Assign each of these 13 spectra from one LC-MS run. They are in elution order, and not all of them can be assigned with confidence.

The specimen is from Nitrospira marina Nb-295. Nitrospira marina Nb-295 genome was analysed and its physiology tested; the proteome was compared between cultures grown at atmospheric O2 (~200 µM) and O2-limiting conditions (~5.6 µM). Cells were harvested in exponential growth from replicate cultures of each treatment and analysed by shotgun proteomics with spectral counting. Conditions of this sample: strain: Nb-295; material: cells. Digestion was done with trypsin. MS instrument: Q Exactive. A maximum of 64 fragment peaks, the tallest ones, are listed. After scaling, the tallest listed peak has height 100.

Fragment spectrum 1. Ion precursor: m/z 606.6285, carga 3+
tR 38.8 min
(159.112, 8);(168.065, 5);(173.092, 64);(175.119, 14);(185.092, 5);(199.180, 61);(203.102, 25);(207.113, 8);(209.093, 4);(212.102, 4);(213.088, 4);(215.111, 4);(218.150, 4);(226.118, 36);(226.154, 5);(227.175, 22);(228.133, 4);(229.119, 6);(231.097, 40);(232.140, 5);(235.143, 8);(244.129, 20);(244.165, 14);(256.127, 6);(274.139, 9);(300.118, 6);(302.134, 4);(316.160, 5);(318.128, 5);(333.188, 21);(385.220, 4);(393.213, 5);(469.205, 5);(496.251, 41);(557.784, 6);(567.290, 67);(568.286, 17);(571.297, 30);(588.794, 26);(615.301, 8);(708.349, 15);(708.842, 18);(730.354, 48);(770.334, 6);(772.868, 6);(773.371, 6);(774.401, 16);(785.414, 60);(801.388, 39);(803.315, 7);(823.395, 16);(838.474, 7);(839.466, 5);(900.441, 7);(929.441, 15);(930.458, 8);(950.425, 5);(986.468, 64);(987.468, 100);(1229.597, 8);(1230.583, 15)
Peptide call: no peptide assigned

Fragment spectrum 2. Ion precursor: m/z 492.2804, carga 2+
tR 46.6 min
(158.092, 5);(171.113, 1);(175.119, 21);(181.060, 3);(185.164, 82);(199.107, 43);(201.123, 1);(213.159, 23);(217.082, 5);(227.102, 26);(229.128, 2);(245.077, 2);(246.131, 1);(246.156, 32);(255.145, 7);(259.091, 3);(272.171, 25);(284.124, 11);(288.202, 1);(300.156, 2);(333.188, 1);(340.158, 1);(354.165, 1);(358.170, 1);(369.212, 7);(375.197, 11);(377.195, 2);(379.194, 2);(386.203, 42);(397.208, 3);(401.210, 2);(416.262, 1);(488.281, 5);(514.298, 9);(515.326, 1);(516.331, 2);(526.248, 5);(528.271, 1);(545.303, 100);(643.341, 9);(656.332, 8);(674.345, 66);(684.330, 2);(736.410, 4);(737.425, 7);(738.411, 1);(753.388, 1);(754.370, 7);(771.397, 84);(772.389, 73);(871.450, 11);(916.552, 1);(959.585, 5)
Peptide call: LVPEGIEGR[Methyl] - 0.60 / LVPEGIE[Methyl]GR - 0.10
Annotation, assuming the first:
171.113,int GI
185.164,a2
199.107,int PE-CO
213.159,b2
227.102,int PE
229.128,y2-NH3
246.156,y2
284.124,int PEG
300.156,int EGI
358.170,y3-NH3
375.197,y3
377.195,y7-H2O++
386.203,y7++
397.208,int PEGI
488.281,y4
526.248,int PEGIE
528.271,y5-NH3
545.303,y5
656.332,y6-H2O
674.345,y6
753.388,y7-H2O
754.370,y7-NH3
771.397,y7

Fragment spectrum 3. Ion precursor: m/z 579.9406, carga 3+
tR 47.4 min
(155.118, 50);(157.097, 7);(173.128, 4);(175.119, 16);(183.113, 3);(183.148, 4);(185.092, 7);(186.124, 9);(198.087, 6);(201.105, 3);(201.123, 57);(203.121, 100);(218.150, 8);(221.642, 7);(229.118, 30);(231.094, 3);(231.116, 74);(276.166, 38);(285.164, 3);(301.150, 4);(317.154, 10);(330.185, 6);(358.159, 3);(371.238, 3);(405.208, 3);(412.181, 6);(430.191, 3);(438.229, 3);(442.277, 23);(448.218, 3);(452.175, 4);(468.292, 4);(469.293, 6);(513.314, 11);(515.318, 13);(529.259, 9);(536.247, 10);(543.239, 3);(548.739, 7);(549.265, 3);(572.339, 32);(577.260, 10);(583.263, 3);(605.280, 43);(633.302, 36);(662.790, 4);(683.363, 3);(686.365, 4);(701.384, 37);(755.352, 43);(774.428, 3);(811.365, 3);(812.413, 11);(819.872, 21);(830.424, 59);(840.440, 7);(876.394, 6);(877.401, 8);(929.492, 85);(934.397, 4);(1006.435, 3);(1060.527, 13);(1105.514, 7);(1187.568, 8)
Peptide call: VEGKDPLTGGEPMETR plus a sodium ion in place of a proton (+21.982 Da), site not determined - 0.90
Source protein: Nitrite oxidoreductase beta subunit (nxrB, U6BKS5)
Annotation:
175.119,y1
201.123,a2
229.118,b2
276.166,y2
301.150,int GKD
317.154,y5++
405.208,y3
430.191,int EGKD
529.259,b5
536.247,y4
577.260,int PLTGGE[Cation:Na]
605.280,y11++
633.302,y5
662.790,y12++
755.352,y14++
811.365,y15-NH3++
819.872,y15++
840.440,b8
1105.514,b11

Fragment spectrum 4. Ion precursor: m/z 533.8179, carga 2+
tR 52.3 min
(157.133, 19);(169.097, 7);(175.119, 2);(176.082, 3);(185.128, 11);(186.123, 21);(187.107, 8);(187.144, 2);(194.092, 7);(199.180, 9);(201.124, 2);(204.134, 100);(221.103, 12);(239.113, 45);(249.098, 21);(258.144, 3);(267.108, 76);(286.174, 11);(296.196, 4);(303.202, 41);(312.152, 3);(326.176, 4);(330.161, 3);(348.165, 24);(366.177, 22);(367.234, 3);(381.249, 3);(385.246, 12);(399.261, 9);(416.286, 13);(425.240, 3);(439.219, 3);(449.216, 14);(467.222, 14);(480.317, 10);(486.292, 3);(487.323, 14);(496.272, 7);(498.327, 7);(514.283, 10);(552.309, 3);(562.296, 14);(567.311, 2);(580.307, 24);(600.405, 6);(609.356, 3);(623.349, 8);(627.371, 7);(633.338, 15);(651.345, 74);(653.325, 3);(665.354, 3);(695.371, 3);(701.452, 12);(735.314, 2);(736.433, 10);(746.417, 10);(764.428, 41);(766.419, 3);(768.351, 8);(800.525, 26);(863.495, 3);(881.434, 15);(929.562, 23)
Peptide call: no peptide assigned

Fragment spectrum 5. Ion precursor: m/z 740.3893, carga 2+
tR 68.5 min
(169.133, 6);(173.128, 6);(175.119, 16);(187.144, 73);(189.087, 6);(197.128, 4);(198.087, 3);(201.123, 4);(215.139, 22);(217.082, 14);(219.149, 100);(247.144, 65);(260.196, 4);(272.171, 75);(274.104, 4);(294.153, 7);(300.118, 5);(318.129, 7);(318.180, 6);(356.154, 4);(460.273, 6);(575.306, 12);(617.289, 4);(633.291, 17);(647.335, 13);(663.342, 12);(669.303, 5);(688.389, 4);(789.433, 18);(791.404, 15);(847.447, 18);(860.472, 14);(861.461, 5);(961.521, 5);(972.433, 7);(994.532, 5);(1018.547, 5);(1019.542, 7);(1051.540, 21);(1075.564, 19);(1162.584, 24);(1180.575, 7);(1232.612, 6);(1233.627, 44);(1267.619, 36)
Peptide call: not identified

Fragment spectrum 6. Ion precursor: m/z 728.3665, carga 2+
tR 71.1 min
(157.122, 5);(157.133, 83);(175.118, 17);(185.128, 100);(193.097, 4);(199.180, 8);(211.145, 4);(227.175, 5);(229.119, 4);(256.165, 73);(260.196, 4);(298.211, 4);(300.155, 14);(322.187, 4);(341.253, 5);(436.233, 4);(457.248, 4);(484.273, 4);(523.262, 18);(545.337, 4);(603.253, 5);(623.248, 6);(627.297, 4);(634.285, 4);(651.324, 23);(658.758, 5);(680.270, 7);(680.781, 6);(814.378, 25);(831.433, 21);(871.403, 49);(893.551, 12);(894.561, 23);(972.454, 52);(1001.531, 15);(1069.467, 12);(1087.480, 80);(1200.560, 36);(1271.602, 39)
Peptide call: none found

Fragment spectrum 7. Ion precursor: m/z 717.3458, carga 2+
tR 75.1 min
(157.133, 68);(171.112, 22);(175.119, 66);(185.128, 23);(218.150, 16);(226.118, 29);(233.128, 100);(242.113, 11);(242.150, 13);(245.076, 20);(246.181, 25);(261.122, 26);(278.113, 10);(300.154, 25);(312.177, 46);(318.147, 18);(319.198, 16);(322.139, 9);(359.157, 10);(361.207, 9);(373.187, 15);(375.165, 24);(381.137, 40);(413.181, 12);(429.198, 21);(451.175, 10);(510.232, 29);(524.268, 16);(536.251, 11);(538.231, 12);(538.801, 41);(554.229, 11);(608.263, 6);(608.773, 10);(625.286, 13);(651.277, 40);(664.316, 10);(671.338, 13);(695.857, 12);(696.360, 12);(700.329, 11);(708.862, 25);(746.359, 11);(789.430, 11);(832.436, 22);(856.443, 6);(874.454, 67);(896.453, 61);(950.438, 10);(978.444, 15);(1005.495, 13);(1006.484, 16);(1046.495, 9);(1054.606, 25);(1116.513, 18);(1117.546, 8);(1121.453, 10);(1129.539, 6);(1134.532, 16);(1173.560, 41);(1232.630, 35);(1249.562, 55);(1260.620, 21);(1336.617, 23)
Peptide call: unassigned

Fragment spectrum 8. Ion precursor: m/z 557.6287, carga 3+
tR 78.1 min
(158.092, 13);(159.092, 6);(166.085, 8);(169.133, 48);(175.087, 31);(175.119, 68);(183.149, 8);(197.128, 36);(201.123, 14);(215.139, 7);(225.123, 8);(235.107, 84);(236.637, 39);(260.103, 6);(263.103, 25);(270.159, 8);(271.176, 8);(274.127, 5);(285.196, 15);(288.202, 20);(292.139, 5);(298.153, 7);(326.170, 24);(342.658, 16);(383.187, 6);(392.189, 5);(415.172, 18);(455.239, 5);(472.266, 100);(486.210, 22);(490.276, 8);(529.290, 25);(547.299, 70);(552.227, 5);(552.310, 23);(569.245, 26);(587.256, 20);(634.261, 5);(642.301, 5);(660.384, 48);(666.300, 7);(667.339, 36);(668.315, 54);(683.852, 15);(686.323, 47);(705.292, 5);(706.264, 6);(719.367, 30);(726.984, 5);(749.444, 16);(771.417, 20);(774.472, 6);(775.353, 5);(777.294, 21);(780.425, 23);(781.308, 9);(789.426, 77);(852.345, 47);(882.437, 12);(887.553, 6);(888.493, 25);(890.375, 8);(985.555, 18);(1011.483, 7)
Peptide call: no peptide assigned

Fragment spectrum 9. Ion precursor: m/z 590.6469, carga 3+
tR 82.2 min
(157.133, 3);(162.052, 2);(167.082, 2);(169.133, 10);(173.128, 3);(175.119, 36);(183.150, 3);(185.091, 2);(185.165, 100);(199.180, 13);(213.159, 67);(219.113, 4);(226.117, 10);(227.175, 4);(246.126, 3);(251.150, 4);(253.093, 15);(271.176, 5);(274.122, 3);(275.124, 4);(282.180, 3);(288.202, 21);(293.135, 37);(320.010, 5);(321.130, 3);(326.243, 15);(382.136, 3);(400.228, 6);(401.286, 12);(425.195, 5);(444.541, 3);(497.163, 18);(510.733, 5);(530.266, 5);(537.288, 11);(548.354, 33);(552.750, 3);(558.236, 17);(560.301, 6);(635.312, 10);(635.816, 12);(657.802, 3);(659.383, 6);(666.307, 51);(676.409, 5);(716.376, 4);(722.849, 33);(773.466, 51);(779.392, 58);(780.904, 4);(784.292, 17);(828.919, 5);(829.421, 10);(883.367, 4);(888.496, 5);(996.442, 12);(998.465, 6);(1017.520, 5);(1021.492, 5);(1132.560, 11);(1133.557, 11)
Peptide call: LVILPVDQGFEHGPAR and a sodium ion in place of a proton (+21.982 Da), position not fixed by the fragments - 0.90
Annotation:
175.119,y1
185.165,a2
199.180,int IL-CO
213.159,b2
226.117,int GPA
227.175,int IL
326.243,b3
400.228,y4
537.288,y5
666.307,y12++
722.849,y13++
779.392,y14++
828.919,y15++
829.421,y15++ 13C

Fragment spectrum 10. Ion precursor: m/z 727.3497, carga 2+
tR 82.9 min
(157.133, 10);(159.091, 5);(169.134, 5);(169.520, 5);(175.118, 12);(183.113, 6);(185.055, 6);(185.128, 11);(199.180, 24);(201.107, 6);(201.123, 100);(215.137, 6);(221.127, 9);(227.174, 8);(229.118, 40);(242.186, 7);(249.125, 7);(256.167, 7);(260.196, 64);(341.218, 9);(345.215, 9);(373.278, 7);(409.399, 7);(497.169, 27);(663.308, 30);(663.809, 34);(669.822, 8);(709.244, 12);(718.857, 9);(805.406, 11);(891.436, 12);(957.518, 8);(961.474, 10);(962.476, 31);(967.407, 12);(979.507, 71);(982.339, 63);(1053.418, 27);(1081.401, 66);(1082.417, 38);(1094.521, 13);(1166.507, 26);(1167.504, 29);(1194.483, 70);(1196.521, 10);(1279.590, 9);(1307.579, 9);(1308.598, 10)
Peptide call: DLMDPDTGDVILK plus a sodium ion in place of a proton (+21.982 Da), site not determined - 0.90
Source protein: DNA-directed RNA polymerase subunit beta (rpoB, A0A0K2GAJ6)
Annotation:
199.180,int IL-CO
201.123,a2
227.174,int IL
229.118,b2
242.186,y2-H2O
260.196,y2
373.278,y3
497.169,b4
669.822,y12++
709.244,b6
957.518,y9
982.339,b9
1081.401,b10
1094.521,y10
1194.483,b11
1307.579,b12

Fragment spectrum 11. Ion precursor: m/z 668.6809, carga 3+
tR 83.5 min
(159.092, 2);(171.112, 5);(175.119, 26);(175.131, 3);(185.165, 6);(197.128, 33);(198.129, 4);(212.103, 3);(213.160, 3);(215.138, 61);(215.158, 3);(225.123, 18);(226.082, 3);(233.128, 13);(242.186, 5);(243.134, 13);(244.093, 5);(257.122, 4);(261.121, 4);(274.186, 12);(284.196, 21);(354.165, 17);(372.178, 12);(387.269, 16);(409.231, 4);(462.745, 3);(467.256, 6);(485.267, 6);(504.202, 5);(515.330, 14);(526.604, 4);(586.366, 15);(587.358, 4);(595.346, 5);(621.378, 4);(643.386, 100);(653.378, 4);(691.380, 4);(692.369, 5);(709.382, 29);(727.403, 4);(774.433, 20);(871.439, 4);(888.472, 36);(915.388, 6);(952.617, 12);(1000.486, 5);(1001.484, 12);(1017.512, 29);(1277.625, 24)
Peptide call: E[Methyl]VELKNPYENMGAQLVR - 0.85
Molecular formula: C87H142N24O28S
Error: +3.1 ppm
Bond coverage: 13 of 16
Residues whose order the peaks leave open: E1-V2, K5-N6, P7-Y8
Annotation:
175.119,y1
185.165,int LV-CO
212.103,int NP
213.160,int LV
215.138,a2
225.123,b2-H2O
226.082,int EN-H2O
233.128,int PY-CO
242.186,int LK
243.134,b2
244.093,int EN
257.122,int GAQ
261.121,int PY
274.186,y2
354.165,b3-H2O
372.178,b3
387.269,y3
467.256,b4-H2O
485.267,b4
515.330,y4
586.366,y5
595.346,b5-H2O
643.386,y6
709.382,b6-H2O
727.403,b6
774.433,y7
871.439,y8-NH3
888.472,y8
1000.486,y9-NH3
1017.512,y9
1277.625,y11

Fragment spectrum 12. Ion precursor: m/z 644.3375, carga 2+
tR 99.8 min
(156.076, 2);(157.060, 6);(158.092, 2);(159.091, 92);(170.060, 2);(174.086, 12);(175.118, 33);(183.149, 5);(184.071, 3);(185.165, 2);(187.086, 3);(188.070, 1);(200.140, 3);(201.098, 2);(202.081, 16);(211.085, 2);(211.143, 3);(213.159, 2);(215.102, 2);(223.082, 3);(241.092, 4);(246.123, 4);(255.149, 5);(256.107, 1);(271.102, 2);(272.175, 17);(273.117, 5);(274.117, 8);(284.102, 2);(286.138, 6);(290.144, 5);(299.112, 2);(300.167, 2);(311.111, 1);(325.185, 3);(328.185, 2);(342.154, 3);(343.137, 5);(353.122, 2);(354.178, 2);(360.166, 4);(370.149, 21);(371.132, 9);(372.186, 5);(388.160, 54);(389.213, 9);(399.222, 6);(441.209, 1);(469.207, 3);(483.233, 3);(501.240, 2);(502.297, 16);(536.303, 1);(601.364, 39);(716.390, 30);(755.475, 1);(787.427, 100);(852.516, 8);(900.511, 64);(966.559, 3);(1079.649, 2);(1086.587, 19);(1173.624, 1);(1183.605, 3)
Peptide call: no peptide assigned

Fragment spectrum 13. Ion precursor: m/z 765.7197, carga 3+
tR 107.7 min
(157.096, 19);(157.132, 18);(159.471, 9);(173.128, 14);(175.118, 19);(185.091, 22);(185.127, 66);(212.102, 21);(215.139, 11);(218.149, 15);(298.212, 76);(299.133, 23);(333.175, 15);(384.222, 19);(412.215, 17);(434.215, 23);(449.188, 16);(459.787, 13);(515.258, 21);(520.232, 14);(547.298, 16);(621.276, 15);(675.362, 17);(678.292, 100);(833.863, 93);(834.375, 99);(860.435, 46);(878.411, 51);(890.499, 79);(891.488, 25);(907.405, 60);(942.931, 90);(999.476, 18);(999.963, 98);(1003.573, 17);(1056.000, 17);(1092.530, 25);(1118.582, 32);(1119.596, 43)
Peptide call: LAIIAFPNPEDTITVGTAGC[Carbamidomethyl]GR plus a sodium ion in place of a proton (+21.982 Da), site not determined - 0.90
Annotation:
157.096,int VG
157.132,a2
175.118,y1
185.127,b2
212.102,int PN
215.139,int TI
298.212,b3
449.188,y4
520.232,y5
621.276,y6
678.292,y7
833.863,y16++
878.411,y9
907.405,y17++
942.931,y18++
999.476,y19++
1056.000,y20++
1092.530,y11